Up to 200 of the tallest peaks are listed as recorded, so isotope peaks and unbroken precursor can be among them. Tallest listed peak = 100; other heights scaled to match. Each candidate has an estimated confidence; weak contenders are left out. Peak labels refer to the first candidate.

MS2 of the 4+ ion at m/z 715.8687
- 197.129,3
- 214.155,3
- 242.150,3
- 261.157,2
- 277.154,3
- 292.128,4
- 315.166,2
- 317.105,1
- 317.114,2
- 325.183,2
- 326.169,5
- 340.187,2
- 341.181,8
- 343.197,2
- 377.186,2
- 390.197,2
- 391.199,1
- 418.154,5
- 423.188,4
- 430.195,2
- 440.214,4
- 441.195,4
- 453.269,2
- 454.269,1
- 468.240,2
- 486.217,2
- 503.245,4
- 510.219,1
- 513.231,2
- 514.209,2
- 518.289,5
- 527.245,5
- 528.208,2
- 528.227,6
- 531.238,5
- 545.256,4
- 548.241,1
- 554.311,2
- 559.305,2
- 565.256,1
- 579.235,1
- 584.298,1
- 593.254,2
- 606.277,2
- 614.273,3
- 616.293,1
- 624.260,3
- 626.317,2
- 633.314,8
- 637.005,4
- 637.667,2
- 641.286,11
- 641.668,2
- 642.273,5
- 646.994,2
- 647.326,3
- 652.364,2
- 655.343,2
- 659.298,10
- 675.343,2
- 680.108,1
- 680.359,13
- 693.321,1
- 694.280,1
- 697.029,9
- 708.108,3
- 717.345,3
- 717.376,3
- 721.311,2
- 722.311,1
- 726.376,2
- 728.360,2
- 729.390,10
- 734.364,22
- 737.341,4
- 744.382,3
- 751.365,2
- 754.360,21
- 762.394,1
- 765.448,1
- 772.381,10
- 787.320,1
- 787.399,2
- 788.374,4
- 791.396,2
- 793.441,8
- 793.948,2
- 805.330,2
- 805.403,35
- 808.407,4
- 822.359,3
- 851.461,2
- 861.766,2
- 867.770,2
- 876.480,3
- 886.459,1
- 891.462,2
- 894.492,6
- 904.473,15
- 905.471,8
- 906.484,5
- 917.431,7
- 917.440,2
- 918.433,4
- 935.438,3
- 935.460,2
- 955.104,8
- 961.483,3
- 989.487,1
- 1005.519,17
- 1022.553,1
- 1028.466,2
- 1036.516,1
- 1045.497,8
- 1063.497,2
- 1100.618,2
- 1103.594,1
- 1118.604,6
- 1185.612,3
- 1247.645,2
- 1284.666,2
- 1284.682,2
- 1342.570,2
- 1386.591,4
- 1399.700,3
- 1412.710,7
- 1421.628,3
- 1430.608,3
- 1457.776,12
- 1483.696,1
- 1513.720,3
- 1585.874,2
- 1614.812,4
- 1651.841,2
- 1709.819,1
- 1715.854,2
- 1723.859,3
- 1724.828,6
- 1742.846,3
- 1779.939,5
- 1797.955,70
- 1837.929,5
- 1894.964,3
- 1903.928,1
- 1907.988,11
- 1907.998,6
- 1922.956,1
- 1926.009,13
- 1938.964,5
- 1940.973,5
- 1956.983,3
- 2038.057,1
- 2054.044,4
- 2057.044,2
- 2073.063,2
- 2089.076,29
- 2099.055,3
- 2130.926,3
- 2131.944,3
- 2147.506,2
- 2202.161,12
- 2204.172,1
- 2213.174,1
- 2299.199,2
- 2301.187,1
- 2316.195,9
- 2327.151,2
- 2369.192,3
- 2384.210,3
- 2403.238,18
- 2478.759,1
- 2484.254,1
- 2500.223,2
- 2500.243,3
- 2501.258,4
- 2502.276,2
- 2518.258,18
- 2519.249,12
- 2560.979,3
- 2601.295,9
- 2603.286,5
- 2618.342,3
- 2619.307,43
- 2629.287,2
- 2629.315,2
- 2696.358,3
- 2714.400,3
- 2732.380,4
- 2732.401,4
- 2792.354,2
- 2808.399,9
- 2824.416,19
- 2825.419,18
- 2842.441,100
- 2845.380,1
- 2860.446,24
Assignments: y2 +NK 261.157, y3 +E 390.197, y4 +K 518.289, y5 +D 633.314, y6 +T 734.364, y7 +A 805.403, y8 +V 904.473, y9 +T 1005.519, y10 +I 1118.604, y11 +E 1247.645, y13 +PL 1457.776, y13^2+ 729.390, y14 +K 1585.874, y14^2+ 793.441, y16 +PD 1797.955, y17 +Q 1926.009, y18 +Y 2089.076, y18^3+ 697.029, y19 +I 2202.161, y20 +N 2316.195, y21 +S 2403.238, y22 +D 2518.258, y23 +T 2619.307, y24 +L 2732.401, b2 +QL 242.150, b3 +T 343.197, b5 +DS 545.256, b6 +N 659.298, b7 +I 772.381, b8 +Y 935.438, b9 +Q 1063.497, b15 1742.846, b17 +IT 1956.983, y5-NH3 616.293, y7-H2O 787.399, y7-NH3 788.374, y8-H2O 886.459, y16-H2O 1779.939, y17-H2O 1907.998, y18-NH3^2+ 1036.516, y20-NH3 2299.199, y22-H2O 2500.243, y23-H2O 2601.295, y24-H2O 2714.400, b3-H2O 325.183, b3-NH3 326.169, b4-H2O 440.214, b4-NH3 441.195, b5-H2O 527.245, b5-NH3 528.227, b6-H2O 641.286, b6-NH3 642.273, b8-H2O 917.431, b9-H2O 1045.497, b13-NH3 1483.696, b15-H2O 1724.828, b16-H2O 1837.929, b17-H2O 1938.964, b18-H2O 2038.057, b24-H2O 2696.358, a2 214.155, a7 744.382, precursor 2860.446, internal IY 277.154, internal YQ 292.128, internal SNI 315.166, internal PLE 340.187, internal PDK 341.181, internal NIY 391.199, internal TDSN 418.154, internal DSNI 430.195, internal PLEI 453.269, internal PDKPLE 680.359, internal PLEI iso1 454.269, y14^2+ iso1 793.948, y8 iso1 905.471, b8-H2O iso1 918.433, y22-H2O iso1 2501.258, y22-H2O iso2 2502.276, y22 iso1 2519.249
Leading candidate: QLTDSNIYQPDKPLEITVATDKENK 0.99
Error: -1.6 ppm
Cleavages seen: 21 of 24
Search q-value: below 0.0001
From protein: Chaperone protein HtpG (htpG, B2UP42)
Protein's organism: Akkermansia muciniphila
Precursor neutral mass: 2859.446 Da
Residues whose order the peaks leave open: P10-D11, P13-L14, N24-K25

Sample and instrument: The sample derives from Akkermansia muciniphila ATCC BAA-835. Conditions of this sample: strain: ATCC BAA-835; treatment: monoculture; medium: BHI base medium; material: cell pellet; time: 24 h. Digested with trypsin. The mass spectrometer used for acquisition was timsTOF Pro.